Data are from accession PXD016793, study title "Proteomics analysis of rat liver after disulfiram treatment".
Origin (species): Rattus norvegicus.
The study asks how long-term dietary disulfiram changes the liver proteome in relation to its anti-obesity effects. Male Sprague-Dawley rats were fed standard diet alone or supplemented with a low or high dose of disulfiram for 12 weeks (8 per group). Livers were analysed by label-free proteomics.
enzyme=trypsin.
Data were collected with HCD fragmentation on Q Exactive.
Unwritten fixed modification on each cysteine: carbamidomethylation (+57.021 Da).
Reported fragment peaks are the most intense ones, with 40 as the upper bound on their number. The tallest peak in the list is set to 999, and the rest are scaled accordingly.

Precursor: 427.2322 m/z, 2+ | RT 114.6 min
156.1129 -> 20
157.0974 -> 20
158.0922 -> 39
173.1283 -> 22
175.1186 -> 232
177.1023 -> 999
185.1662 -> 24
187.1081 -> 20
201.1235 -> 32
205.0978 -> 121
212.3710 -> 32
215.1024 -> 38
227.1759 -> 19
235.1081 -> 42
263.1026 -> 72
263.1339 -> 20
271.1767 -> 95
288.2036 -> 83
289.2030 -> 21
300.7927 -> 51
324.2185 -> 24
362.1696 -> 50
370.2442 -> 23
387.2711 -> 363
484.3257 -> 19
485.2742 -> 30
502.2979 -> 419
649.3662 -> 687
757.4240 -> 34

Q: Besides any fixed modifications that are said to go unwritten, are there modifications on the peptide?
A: None to report.

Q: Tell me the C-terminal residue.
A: R (arginine).

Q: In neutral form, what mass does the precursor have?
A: The m/z less the proton mass (1.00728), all multiplied by 2, is 852.450 Da.

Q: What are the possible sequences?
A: GFFDVLR
P(correct): 99%

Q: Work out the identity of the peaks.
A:
158.0922: y1-NH3
175.1186: y1
177.1023: a2
187.1081: internal DV-CO
205.0978: b2
215.1024: internal DV
235.1081: internal FD-CO
263.1026: internal FD
271.1767: y2-NH3
288.2036: y2
362.1696: internal FDV
370.2442: y3-NH3
387.2711: y3
485.2742: y4-NH3
502.2979: y4
649.3662: y5

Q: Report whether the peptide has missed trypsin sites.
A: Count: 0.

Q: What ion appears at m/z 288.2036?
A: m/z 288.2036 corresponds to y2, i.e. the last 2 residues (LR), charge 1+.